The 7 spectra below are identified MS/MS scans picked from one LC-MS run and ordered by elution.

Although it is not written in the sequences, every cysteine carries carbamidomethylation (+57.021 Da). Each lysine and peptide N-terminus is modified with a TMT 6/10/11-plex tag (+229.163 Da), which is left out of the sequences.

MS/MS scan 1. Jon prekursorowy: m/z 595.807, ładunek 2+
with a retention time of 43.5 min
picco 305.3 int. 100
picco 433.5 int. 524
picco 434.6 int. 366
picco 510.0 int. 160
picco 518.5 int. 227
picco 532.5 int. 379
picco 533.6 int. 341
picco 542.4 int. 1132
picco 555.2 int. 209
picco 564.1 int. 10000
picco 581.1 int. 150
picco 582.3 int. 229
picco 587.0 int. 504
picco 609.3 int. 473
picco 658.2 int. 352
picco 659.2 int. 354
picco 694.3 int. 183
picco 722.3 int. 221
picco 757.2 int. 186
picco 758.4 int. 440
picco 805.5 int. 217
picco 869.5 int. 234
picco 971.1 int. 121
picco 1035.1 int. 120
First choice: SYEIM[+15.9949]FR
Confidence: very likely, 90%
Fragment matches:
- y(4), 582.3
- p-H2O^2+, 587.0
- b(3), 609.3
- b(4), 722.3
- b(5), 869.5

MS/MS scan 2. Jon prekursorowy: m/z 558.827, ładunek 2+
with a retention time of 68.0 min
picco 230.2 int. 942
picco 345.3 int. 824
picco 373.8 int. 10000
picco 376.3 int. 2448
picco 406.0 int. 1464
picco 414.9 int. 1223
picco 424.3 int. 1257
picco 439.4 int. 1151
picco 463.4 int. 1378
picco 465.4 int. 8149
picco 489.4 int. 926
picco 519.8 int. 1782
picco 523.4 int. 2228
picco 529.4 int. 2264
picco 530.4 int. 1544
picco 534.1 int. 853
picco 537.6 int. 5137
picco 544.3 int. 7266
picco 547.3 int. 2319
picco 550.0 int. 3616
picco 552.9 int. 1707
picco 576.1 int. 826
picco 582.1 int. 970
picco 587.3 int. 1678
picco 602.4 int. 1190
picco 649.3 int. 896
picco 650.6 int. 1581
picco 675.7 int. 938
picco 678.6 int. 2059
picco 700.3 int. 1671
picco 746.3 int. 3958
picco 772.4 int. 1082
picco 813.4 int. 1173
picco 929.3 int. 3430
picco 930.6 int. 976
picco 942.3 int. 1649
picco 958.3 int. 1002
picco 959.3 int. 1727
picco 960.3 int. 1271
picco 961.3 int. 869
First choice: DLELLER
Confidence: very likely, 90%
Fragment matches:
- b(1), 345.3
- p-H2O^2+, 550.0
- b(3), 587.3
- b(4), 700.3
- y(6), 772.4
- b(5), 813.4
- b(6), 942.3

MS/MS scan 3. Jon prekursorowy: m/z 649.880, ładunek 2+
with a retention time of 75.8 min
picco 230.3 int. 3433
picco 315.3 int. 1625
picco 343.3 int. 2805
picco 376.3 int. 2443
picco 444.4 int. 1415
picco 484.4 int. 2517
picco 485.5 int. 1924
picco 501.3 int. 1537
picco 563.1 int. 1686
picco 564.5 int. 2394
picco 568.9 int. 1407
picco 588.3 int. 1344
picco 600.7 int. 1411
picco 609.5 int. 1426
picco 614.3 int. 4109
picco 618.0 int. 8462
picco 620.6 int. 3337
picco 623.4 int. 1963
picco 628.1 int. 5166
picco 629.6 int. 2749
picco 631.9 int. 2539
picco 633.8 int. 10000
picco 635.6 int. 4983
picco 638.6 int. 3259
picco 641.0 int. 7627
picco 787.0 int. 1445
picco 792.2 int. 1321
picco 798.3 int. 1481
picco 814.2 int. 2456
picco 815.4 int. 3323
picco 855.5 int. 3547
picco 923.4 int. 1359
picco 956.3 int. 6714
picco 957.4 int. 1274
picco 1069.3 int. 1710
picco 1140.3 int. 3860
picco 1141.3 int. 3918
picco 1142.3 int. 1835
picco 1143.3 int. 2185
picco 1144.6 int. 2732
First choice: LTGFSGMK
Confidence: near certain, 99%
Fragment matches:
- a(1), 315.3
- b(1), 343.3
- y(1), 376.3
- b(2), 444.4
- b(3)-NH3, 484.4
- b(3), 501.3
- y(3), 564.5
- p-H2O^2+, 641.0
- y(6), 855.5

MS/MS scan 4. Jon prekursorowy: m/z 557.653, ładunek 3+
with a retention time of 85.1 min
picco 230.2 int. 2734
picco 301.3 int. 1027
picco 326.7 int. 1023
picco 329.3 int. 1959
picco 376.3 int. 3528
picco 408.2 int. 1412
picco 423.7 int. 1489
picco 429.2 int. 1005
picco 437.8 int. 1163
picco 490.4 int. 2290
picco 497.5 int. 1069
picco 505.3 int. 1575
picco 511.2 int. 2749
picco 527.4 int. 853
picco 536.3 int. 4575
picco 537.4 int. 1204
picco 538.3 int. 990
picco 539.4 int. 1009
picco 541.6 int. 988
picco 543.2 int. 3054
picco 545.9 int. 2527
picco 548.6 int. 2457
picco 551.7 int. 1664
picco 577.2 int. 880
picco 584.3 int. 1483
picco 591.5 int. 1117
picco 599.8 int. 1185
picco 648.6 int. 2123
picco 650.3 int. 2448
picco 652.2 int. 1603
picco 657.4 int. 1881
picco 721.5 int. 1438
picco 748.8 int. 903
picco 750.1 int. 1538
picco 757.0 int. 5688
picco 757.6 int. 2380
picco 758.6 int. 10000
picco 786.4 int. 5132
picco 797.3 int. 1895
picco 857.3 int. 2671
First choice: LREFVFCNK
Confidence: very likely, 95%
Fragment matches:
- y(1), 376.3
- y(2), 490.4
- b(6)^2+, 511.2
- p-H2O^3+, 551.7
- b(7)^2+, 591.5
- b(8)^2+, 648.6
- y(3), 650.3
- y(4), 797.3

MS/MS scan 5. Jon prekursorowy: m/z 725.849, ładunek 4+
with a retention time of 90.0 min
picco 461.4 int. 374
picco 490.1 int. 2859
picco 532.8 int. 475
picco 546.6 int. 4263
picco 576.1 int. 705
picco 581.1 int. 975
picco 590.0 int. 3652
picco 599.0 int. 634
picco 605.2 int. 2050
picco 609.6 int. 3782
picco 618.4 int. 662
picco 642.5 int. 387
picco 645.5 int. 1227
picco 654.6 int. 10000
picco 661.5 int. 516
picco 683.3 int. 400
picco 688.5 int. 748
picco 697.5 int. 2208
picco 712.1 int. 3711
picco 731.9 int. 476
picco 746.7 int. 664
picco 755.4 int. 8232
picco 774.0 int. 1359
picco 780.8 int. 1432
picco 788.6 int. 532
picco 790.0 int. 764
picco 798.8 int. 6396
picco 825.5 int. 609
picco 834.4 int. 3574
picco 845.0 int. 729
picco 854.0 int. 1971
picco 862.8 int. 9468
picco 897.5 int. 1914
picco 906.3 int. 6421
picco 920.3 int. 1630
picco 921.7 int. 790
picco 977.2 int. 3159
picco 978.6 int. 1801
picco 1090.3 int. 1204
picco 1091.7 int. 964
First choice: NWDAGFGLSGASSNPCSETYHGK
Confidence: very likely, 90%
Fragment matches:
- y(12)^3+, 532.8
- y(12)^2+, 798.8
- y(5), 834.4
- y(14)^2+, 862.8
- y(15)^2+, 906.3
- b(6), 920.3
- b(7), 977.2
- b(8), 1090.3

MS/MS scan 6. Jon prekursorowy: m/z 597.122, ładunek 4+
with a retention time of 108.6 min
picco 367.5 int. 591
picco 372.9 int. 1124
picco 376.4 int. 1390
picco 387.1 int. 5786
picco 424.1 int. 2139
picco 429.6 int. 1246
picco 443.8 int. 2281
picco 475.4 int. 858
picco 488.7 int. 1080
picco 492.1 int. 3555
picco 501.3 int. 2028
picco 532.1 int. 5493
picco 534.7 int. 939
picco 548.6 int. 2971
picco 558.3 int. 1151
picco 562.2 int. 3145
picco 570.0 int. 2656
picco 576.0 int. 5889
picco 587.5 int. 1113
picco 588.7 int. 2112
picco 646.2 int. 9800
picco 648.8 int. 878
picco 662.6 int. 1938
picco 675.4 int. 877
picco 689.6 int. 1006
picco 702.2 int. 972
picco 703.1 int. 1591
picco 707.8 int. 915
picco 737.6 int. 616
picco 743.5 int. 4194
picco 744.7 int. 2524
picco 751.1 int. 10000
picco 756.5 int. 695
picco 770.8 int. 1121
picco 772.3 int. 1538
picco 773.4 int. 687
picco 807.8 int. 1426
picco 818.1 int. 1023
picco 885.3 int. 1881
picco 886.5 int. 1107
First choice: RSLGEIPIVESEIKK
Confidence: near certain, 99%
Fragment matches:
- y(2)^2+, 367.5
- b(5)^2+, 387.1
- b(7)^2+, 492.1
- y(5)^2+, 532.1
- b(8)^2+, 548.6
- a(3), 558.3
- y(7)^2+, 646.2
- b(10)^2+, 662.6
- y(8)^2+, 702.2
- y(9)^2+, 751.1
- b(12)^2+, 770.8
- b(5), 772.3
- b(5) 13C, 773.4
- y(10)^2+, 807.8
- b(6), 885.3
- b(6) 13C, 886.5

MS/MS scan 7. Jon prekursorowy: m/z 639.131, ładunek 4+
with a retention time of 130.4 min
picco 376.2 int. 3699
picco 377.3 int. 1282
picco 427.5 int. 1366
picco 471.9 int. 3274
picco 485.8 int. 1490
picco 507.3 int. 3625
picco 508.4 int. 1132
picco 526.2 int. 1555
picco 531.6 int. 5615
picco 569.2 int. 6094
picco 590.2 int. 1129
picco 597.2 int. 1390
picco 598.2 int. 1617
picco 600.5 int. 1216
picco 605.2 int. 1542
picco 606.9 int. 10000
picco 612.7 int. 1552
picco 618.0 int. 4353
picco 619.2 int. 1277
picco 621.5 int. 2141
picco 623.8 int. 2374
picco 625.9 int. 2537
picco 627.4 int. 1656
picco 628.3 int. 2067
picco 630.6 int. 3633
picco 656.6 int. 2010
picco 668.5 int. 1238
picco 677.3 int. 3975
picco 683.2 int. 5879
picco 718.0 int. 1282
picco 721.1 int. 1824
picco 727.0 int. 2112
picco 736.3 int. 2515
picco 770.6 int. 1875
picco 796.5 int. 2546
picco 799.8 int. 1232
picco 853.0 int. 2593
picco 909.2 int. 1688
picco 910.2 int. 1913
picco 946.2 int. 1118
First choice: RQTVLDKYELLTQMK
Confidence: very likely, 95%
Fragment matches:
- y(1), 376.2
- y(1) 13C, 377.3
- b(6)^2+, 471.9
- y(2), 507.3
- y(2) 13C, 508.4
- b(9)^3+, 531.6
- b(10)^3+, 569.2
- b(3)-NH3, 598.2
- b(11)^3+, 606.9
- y(8)^2+, 628.3
- b(13)^3+, 683.2
- b(14)^3+, 727.0
- y(4), 736.3
- b(9)^2+, 796.5
- b(10)^2+, 853.0

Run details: Species sampled: Homo sapiens. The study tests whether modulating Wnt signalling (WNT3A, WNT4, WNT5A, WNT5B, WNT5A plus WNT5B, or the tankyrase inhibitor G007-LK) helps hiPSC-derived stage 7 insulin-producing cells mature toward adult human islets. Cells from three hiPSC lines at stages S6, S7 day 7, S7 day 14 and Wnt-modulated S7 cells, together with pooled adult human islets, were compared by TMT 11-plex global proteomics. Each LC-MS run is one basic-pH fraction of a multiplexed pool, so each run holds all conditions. Experimental condition: run type: fraction series; material: hiPSC-derived pancreatic endocrine cells and adult pancreatic islets (mixed in TMT pool); extract: basic pH reversed-phase peptide fraction. Digestion enzyme: trypsin. Fragment spectra were generated by CID and measured on Orbitrap Fusion. The fragment scans are low resolution (about ±0.5 m/z).